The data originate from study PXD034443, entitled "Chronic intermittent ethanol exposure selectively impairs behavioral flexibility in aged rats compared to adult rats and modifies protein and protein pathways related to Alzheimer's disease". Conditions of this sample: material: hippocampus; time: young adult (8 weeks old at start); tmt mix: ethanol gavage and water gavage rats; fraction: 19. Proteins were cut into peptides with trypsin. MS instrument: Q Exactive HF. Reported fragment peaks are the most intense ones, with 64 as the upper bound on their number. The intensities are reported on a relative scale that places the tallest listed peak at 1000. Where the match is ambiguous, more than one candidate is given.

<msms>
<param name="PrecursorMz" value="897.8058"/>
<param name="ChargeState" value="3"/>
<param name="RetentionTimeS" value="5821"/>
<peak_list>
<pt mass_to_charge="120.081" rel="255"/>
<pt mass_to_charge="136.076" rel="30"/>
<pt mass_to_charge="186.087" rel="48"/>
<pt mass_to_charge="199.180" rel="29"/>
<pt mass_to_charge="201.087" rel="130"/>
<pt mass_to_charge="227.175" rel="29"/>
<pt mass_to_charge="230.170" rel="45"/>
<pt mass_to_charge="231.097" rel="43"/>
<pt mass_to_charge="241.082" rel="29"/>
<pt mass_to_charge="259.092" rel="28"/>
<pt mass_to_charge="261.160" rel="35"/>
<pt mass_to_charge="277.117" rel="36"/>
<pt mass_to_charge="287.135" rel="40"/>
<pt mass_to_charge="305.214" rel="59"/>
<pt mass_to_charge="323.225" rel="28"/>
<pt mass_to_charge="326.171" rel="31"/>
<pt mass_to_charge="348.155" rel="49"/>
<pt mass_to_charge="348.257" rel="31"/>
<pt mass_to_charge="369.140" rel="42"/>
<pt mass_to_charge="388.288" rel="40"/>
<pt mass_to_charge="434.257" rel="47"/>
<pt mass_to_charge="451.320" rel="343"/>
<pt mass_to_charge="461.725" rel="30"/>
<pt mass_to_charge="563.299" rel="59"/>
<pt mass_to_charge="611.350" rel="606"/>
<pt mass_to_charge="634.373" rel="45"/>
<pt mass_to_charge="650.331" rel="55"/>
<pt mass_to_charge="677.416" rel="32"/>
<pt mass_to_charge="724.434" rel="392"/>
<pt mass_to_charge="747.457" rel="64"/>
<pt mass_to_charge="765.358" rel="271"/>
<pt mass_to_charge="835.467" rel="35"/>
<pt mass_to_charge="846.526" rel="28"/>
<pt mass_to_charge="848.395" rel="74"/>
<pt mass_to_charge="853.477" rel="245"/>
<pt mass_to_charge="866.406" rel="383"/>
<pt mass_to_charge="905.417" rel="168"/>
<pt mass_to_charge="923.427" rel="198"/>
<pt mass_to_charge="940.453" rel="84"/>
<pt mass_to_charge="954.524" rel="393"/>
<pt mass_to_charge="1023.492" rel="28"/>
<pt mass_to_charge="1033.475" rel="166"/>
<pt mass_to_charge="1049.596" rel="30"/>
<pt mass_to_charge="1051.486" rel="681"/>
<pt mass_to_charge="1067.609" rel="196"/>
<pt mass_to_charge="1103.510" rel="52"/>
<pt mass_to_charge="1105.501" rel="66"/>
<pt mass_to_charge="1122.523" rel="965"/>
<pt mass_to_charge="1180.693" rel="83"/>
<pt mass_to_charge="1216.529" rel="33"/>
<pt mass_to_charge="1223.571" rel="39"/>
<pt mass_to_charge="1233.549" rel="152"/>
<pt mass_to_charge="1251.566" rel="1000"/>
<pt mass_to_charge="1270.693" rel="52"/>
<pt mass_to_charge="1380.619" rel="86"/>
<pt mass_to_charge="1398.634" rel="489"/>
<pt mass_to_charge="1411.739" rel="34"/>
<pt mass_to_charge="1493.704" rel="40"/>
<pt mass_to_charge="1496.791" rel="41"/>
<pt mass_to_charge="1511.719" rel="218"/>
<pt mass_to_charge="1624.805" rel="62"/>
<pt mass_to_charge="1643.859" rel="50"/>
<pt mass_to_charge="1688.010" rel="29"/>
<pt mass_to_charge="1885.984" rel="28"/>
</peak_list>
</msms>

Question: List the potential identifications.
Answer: [+304.2071]-EESDTGQAEFLLLTELC[+57.0215]K[+304.2071] (confidence 99%)

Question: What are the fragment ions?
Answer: 1251.566 [b9]; 1122.523 [b8]; 1051.486 [b7]; 611.350 [y2]; 1398.634 [b10]; 954.524 [y5]; 724.434 [y3]; 866.406 [b5]; 451.320 [y1]; 765.358 [b4]; 120.081 [imm. F]; 853.477 [y4]; 1511.719 [b11]; 923.427 [b6]; 1067.609 [y6]; 905.417 [b6-H2O]; 1033.475 [b7-H2O]; 1233.549 [b9-H2O]; 201.087 [internal AE]; 1380.619 [b10-H2O]; 1180.693 [y7]; 848.395 [b5-H2O]; 1105.501 [b8-NH3]; 1624.805 [b12]; 305.214 [cleaved tag]; 563.299 [b2]; 650.331 [b3]; 348.155 [internal AEF]; 186.087 [internal GQ]; 434.257 [b1]; 231.097 [internal TE]; 287.135 [internal TGQ]; 1493.704 [b11-H2O]; 1223.571 [a9]; 277.117 [internal EF]; 835.467 [y4-H2O]; 261.160 [internal FL]; 1049.596 [y6-H2O]; 227.175 [internal LL]; 199.180 [internal LL-CO]; 1023.492 [a7]

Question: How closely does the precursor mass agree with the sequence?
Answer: Error in ppm: -0.5 (calculated m/z 897.8063).

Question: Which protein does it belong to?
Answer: Cyclin-G-associated kinase (Gak, P97874), residues 110 to 127.

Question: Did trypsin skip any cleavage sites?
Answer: No.

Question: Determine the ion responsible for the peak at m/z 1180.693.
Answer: At m/z 1180.693 the ion is y7, which denotes the last 7 residues (LLTELCK), charge 1+.